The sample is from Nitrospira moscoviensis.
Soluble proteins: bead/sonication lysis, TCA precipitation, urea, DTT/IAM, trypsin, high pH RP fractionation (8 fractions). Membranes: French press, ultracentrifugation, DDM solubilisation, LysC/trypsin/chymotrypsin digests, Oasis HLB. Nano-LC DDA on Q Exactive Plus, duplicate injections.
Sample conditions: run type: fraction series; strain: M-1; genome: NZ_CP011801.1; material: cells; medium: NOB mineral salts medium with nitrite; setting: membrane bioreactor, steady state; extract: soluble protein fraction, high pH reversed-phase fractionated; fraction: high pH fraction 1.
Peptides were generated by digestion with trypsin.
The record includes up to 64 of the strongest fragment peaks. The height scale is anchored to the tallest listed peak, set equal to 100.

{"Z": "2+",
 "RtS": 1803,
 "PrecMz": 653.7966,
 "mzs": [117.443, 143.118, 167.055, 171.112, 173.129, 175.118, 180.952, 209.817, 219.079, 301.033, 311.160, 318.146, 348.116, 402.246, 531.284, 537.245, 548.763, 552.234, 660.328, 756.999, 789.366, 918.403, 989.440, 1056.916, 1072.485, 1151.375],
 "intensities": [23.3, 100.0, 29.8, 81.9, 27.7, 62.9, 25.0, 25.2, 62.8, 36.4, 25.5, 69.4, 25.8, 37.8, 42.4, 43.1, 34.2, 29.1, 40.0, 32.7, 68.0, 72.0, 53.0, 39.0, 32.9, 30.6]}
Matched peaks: y1 +R at 175.12, y3 +VQ at 402.25, y4 +E at 531.28, y5 +E at 660.33, y6 +E at 789.37, y7 +E at 918.40, y8 +A at 989.44, b2 +GI at 171.11, b3 +M[Oxidation] at 318.15, y9-CH4SO at 1072.49, a2 at 143.12, int(M[Oxidation]A) at 219.08
ID: GIM[Oxidation]AEEEEVQR (prob. 99%)
Theoretical neutral mass: 1305.5871 Da
Cleavages seen: 8 of 10
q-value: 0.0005
Observed mass: 1305.579 Da
Residues the ladder does not order: G1-I2, V9-Q10